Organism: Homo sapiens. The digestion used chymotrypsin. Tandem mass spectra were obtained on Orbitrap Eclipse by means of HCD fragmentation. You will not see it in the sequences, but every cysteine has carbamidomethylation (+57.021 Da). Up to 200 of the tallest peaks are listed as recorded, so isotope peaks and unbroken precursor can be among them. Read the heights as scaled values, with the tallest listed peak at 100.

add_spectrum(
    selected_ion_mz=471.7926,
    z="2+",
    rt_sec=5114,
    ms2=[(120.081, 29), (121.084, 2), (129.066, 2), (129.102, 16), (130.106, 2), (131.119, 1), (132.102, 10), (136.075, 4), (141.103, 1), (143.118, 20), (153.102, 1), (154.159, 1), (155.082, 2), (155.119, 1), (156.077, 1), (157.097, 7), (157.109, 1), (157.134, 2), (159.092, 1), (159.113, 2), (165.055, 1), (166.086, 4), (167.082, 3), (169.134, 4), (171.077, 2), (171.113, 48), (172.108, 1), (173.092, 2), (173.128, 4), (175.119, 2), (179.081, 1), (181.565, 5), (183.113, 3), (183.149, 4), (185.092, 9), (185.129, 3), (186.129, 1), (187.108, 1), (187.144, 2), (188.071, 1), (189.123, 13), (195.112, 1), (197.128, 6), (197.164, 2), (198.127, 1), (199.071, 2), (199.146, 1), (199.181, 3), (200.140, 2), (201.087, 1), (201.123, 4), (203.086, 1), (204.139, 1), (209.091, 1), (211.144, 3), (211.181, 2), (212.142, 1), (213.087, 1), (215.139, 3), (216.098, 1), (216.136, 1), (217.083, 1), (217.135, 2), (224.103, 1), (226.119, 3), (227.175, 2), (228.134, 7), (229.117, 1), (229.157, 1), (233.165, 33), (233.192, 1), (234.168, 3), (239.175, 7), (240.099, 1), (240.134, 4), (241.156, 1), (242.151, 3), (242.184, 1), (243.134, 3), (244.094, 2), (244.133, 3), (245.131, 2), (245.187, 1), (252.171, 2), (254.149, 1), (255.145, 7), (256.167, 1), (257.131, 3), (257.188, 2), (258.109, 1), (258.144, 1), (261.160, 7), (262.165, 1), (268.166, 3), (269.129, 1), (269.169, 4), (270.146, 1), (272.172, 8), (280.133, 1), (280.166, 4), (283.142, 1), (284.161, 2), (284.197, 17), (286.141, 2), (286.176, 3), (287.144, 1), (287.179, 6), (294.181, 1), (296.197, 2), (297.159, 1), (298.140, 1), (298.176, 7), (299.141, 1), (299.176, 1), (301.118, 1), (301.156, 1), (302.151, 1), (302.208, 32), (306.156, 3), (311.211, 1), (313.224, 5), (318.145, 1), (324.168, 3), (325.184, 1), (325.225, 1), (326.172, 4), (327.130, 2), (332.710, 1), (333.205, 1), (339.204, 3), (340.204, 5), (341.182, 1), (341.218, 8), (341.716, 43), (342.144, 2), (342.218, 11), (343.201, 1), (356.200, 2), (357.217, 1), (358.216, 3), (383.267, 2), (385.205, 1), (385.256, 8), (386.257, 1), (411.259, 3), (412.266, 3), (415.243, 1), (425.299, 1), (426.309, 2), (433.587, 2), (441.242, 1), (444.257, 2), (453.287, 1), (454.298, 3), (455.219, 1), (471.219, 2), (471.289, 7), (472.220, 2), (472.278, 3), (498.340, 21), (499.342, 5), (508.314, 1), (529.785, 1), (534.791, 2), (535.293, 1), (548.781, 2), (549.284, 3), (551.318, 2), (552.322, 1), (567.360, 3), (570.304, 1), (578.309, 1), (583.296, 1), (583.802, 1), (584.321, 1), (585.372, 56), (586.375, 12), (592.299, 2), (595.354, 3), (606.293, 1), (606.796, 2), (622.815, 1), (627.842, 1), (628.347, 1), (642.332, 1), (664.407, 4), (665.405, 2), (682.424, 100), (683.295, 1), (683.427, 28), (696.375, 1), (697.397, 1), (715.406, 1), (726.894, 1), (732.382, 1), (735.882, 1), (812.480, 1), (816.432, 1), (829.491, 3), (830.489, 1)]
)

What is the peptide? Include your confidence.
  IFPSLLPR	very strong, 99%

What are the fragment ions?
120.081 is immonium F; 121.084 is immonium F 13C; 157.097 is internal-PS-28; 157.109 is y1-18; 167.082 is internal-PS-18; 173.128 is internal-SL-28; 175.119 is y1; 183.113 is internal-SL-18; 183.149 is internal-LP-28; 185.092 is internal-PS; 199.181 is internal-LL-28; 201.123 is internal-SL; 211.144 is internal-LP; 217.135 is internal-FP-28; 227.175 is internal-LL; 233.165 is a2; 234.168 is a2 13C; 245.131 is internal-FP; 255.145 is y2-17; 261.160 is b2; 262.165 is b2 13C; 272.172 is y2; 280.166 is internal-PSL-18; 298.176 is internal-PSL; 299.176 is internal-PSL 13C; 332.710 is y6-18(2+); 333.205 is y6-17(2+); 340.204 is b3-18; 341.716 is y6(2+); 342.218 is y6(2+) 13C; 358.216 is b3; 385.256 is y3; 386.257 is y3 13C; 411.259 is internal-PSLL; 498.340 is y4; 499.342 is y4 13C; 508.314 is internal-PSLLP; 567.360 is y5-18; 585.372 is y5; 586.375 is y5 13C; 664.407 is y6-18; 665.405 is y6-18 13C; 682.424 is y6; 683.427 is y6 13C; 829.491 is y7; 830.489 is y7 13C

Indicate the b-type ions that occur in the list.
b2 and b3.

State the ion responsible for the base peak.
m/z 682.424: y6, the last 6 residues (PSLLPR), charge 1+.

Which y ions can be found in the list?
y1, y2, y3, y4, y5, y6 and y7.

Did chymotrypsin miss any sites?
1 left uncut: after L5.